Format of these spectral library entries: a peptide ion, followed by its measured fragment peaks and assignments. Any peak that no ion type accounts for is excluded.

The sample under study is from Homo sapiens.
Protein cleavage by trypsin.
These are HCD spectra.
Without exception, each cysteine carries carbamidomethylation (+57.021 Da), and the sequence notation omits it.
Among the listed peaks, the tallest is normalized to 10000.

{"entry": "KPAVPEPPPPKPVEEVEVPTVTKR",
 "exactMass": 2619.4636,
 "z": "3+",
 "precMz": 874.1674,
 "ms2": {"169.097": [2341, "int. PA"], "169.133": [1894, "int. VP-CO"], "175.119": [2435, "y1"], "195.113": [790, "int. PP"], "197.128": [1270, "int. VP"], "226.155": [3849, "b2"], "227.102": [1907, "int. PE"], "268.165": [4418, "int. PAV"], "279.181": [1628, "b3-H2O"], "297.192": [1145, "b3"], "323.207": [3664, "int. PPK"], "324.155": [1185, "int. PEP"], "325.223": [969, "int. KPV"], "326.171": [1497, "int. VPE"], "360.207": [1225, "b7++"], "368.265": [1438, "a4"], "378.249": [913, "b4-H2O"], "396.260": [9281, "b4"], "408.733": [1784, "b8++"], "420.260": [1918, "int. PPPK"], "421.208": [727, "int. PEPP"], "455.213": [1741, "int. PVEE"], "457.260": [822, "b9++"], "517.312": [3992, "int. PPPPK"], "622.355": [4587, "b6"], "683.324": [843, "int. PVEEVE"], "701.430": [8200, "y6"], "719.406": [1051, "b7"], "741.911": [1235, "y13++"], "742.412": [1311, "y13++ iso1"], "800.498": [3101, "y7"], "816.460": [1073, "b8"], "903.011": [4036, "y16++"], "913.512": [928, "b9"], "929.540": [4577, "y8"], "951.536": [2557, "y17++"], "952.038": [3858, "y17++ iso1"], "1000.063": [10000, "y18++"], "1028.607": [3333, "y9"], "1113.111": [3311, "y20++"], "1138.660": [2692, "b11"], "1157.654": [2047, "y10"], "1286.696": [2662, "y11"], "1385.760": [949, "y12"], "1482.814": [4905, "y13"], "1707.964": [755, "y15"], "1708.962": [864, "y15 iso1"], "1805.013": [915, "y16"], "1806.017": [1174, "y16 iso1"]}}
Chance of being right: 99%

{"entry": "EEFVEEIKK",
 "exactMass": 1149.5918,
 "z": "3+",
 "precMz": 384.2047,
 "ms2": {"120.081": [10000, "Imm-F"], "129.103": [4890, "y1-H2O"], "130.087": [1104, "y1-NH3"], "147.113": [1458, "y1"], "201.124": [974, "int. VE-CO"], "219.150": [4219, "int. FV-CO"], "229.119": [706, "int. VE"], "241.082": [1606, "b2-H2O"], "242.187": [901, "int. IK"], "247.144": [682, "int. FV"], "257.198": [295, "y2-H2O"], "259.093": [759, "b2"], "275.209": [1315, "y2"], "314.686": [207, "y5-H2O++"], "372.179": [290, "int. EEI"], "388.293": [641, "y3"], "499.323": [212, "y4-H2O"], "500.273": [156, "int. EEIK"], "517.337": [678, "y4"], "628.363": [341, "y5-H2O"], "646.377": [2151, "y5"]}}
Chance of being right: 99%

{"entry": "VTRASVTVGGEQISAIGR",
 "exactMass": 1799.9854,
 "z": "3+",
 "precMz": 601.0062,
 "ms2": {"173.129": [367, "a2"], "187.072": [527, "int. GE"], "201.125": [466, "b2"], "232.142": [2272, "y2"], "240.099": [341, "int. EQ-H2O"], "244.094": [863, "int. GGE"], "258.110": [465, "int. EQ"], "308.694": [271, "y6++"], "315.134": [451, "int. GEQ"], "343.164": [309, "int. VGGE"], "345.226": [1332, "y3"], "349.205": [288, "b7-H2O++"], "358.211": [361, "b7++"], "363.719": [767, "y7-H2O++"], "372.152": [792, "int. GGEQ"], "372.723": [511, "y7++"], "398.740": [347, "b8-H2O++"], "416.264": [2048, "y4"], "427.249": [272, "b9-H2O++"], "428.732": [292, "y8-NH3++"], "436.258": [498, "b9++"], "455.760": [302, "b10-H2O++"], "457.245": [352, "y9-NH3++"], "464.766": [291, "b10++"], "494.265": [319, "y10++"], "503.297": [10000, "y5"], "515.296": [548, "b5"], "520.284": [360, "b11-H2O++"], "529.289": [1084, "b11++"], "543.801": [605, "y11++"], "584.308": [443, "b12-H2O++"], "593.317": [1766, "b12++"], "595.005": [350, "parent-H2O+++"], "614.367": [1266, "b6"], "616.381": [4778, "y6"], "640.857": [485, "b13-H2O++"], "649.860": [1000, "b13++"], "684.376": [406, "b14-H2O++"], "697.403": [1140, "b7-H2O"], "715.414": [2413, "b7"], "727.415": [478, "y7-NH3"], "744.441": [2832, "y7"], "814.484": [3435, "b8"], "871.505": [1705, "b9"], "873.486": [814, "y8"], "928.527": [1249, "b10"], "930.505": [822, "y9"], "970.506": [431, "y10-NH3"], "987.530": [2317, "y10"], "1057.568": [1472, "b11"], "1185.633": [1334, "b12"]}}
Chance of being right: 99%

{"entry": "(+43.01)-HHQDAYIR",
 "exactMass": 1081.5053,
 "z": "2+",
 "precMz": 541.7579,
 "ms2": {"136.076": [1791, "Imm-Y"], "153.077": [3157, "a1"], "158.093": [7139, "y1-NH3"], "175.119": [6328, "y1"], "181.072": [1908, "b1"], "266.125": [991, "int. HQ"], "271.177": [1477, "y2-NH3"], "315.130": [882, "int. QDA"], "318.131": [1885, "b2"], "429.163": [904, "b3-NH3"], "451.727": [4487, "y7++"], "522.305": [4751, "y4"], "533.247": [2499, "parent-NH3++"], "544.191": [1414, "b4-NH3"], "615.230": [967, "b5-NH3"], "637.331": [5068, "y5"], "748.364": [1423, "y6-NH3"], "765.390": [10000, "y6"], "885.430": [628, "y7-NH3"], "902.448": [5469, "y7"]}}
Chance of being right: 98%